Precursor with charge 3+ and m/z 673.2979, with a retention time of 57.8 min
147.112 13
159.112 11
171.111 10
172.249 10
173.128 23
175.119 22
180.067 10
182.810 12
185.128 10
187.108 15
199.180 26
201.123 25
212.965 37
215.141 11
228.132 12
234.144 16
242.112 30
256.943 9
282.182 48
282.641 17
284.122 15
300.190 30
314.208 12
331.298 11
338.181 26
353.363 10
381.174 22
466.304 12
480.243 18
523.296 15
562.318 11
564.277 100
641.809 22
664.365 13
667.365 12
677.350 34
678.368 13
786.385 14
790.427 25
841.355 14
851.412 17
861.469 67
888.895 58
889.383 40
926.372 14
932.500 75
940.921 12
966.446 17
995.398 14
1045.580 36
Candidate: [Acetyl]-AQPPADVSEDDC[Propionamide]LPEYR (90%)
Modified residues: acetylation on the N-terminus and propionamide on C12
Calculated monoisotopic mass: 2016.8735 Da
Mass error: -0.8 ppm
Intensity explained: 33%
Bonds covered: 7 of 16
Source protein: Peroxisomal 2,4-dienoyl-CoA reductase [(3E)-enoyl-CoA-producing] (DECR2, Q3ZBW6)
Organism: Bos taurus
Order not fixed by the main ion series: A1-Q2, P3-D10, P14-E15
Peaks accounted for:
175.119 → y1
242.112 → b2
282.641 → y4²⁺
284.122 → int(PAD)
338.181 → y2
381.174 → int(PPAD)
480.243 → int(PPADV)
564.277 → y4
677.350 → y5
851.412 → y6
888.895 → y15²⁺
966.446 → y7
Probable co-eluting peptide: VSILAAIDEASKK/2 at m/z 672.89, with y1 147.112, b2 187.108, b3 300.190, y5 562.318, y7 790.427, y8 861.469, y9 932.500

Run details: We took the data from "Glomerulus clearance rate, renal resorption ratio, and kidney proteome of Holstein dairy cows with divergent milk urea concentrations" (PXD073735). Organism of origin: Bos taurus. Protease used: trypsin. Data were collected on Q Exactive HF.